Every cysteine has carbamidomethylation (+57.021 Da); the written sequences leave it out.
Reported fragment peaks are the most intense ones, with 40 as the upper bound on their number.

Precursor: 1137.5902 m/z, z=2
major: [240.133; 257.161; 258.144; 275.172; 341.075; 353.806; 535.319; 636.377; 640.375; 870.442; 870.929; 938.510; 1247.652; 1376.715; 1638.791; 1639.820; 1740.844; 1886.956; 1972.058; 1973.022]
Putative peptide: VPTVSRPYSFIEFDTFIQK (good)
Chemical formula: C108H160N24O30
Theoretical neutral mass: 2273.1732 Da
Mass error: -3.2 ppm
Explained intensity: 61%
Backbone bonds with an ion: 6 of 18
Protein: Vesicle-trafficking protein SEC22b (SEC22B, O75396)
Observed mass: 2273.166 Da
Order taken from the database: V1-R6, P7-E12, F13-D14, Q18-K19
Matched peaks:
- 257.161: y(2)-18
- 258.144: y(2)-17
- 275.172: y(2)
- 535.319: y(4)
- 636.377: y(5)
- 640.375: b(6)
- 870.442: b(15)^2
- 1376.715: b(12)
- 1638.791: b(14)
- 1886.956: b(16)

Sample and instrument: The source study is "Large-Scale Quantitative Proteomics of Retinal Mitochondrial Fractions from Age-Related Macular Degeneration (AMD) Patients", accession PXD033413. The analysed material came from Homo sapiens. Recorded for this sample: material: retinal pigment epithelium, organelle-enriched fraction; clinical group: early AMD (Minnesota Grading System stage 2). Protease used: trypsin. The mass spectrometer used for acquisition was Orbitrap Fusion Lumos.